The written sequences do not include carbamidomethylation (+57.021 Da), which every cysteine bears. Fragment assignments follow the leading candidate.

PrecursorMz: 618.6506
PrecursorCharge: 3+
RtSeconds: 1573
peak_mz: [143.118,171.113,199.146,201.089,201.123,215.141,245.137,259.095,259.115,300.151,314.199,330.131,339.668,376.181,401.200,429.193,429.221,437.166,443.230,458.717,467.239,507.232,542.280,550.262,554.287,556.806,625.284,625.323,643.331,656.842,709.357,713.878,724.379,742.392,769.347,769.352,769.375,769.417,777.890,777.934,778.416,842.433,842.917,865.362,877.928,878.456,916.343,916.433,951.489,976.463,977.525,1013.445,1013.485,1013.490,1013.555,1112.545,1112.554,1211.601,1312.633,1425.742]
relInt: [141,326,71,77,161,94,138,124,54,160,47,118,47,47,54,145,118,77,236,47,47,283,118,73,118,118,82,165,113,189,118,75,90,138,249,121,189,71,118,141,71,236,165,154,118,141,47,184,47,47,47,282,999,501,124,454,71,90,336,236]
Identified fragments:
- y7, 769.352
- y8, 916.433
- y8^2, 458.717
- y9, 1013.485
- y9^2, 507.232
- y10, 1112.545
- y11, 1211.601
- y12, 1312.633
- y12^2, 656.842
- y13, 1425.742
- y14^2, 777.890
- y15^2, 842.433
- y16^2, 877.928
- b2, 171.113
- b3, 300.151
- b4, 429.193
- b5, 542.280
- b6, 643.331
- b7, 742.392
- y7-H2O^2, 376.181
- y14-NH3^2, 769.375
- b6-H2O, 625.323
- b7-H2O, 724.379
- a2, 143.118
- a4, 401.200
- int VV, 199.146
- int AE, 201.089
- int TV, 201.123
- int LT, 215.141
- int EE, 259.095
- int AEE, 330.131
Putative peptide: VAEELTVVPFPEHSSGR
Certainty: near certain, 99%
Modified residues: none | Elemental formula: C82H128N22O27 | Error: -1.1 ppm | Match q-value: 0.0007 | Species: Opisthorchis viverrini | Observed mass: 1852.930 Da

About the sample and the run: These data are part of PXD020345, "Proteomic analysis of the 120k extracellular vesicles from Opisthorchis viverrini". The sample was prepared from Opisthorchis viverrini. Recorded for this sample: material: 120k extracellular vesicles from adult worm excretory/secretory products; medium: RPMI 1640 with 1% glucose; extract: intravesicular cargo proteins (sonication release); fraction: gel slice 2. Protease used: trypsin. Run on TripleTOF 6600.